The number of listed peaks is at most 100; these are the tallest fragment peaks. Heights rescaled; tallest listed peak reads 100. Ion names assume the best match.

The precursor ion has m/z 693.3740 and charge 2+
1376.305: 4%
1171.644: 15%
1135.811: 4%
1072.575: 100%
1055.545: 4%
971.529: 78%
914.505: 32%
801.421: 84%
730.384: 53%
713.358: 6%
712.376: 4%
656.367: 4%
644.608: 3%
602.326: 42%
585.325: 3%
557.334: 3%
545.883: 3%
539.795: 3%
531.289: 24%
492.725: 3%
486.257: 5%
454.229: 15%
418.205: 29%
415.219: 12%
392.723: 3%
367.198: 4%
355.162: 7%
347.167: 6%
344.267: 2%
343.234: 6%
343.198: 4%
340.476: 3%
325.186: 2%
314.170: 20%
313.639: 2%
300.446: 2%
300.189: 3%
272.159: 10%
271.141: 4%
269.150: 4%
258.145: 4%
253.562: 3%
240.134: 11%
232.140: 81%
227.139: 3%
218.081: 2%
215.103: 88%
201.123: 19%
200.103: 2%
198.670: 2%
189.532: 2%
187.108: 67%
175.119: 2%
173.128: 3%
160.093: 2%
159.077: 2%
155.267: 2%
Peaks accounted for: y_11 at 1072.575; b_2 at 215.103; y_8 at 801.421; y_2 at 232.140; y_10 at 971.529; a_2 at 187.108; y_7 at 730.384; y_6 at 602.326; y_9 at 914.505; y_4 at 418.205; y_5 at 531.289; b_3 at 314.170; int. VT at 201.123; b_5-H2O at 454.229; y_12 at 1171.644; b_4 at 415.219; int. VTG-H2O at 240.134; int. TGL at 272.159; y_3 at 347.167; y_7-NH3 at 713.358; int. TGLA at 343.198; y_7-H2O at 712.376; b_7 at 656.367; y_11-NH3 at 1055.545; int. VTG at 258.145; int. AQA at 271.141; a_6 at 557.334; b_6 at 585.325; int. VVT at 300.189; int. VT-CO at 173.128; int. TG at 159.077; int. AQ at 200.103; y_1 at 175.119
Putative peptide: DVVTGLAQALADGR [0.99]
Modifications: none | Molecular formula: C58H100N18O21 | Mass error: +1.7 ppm | Share of listed intensity explained: 92% | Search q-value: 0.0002 | Taxon: Candidatus Thiodictyon

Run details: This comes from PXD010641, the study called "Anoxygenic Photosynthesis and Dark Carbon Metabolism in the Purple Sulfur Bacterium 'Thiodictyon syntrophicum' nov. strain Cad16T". The sample analysed here came from Candidatus Thiodictyon syntrophicum str. Cad16. Cell pellets lysed in sodium deoxycholate, sonicated, digested with iST kit; nanoLC C18 column, Q Exactive DDA, label-free quantification with MaxQuant. Digestion enzyme: trypsin. Instrument = Q Exactive; fragmentation = HCD.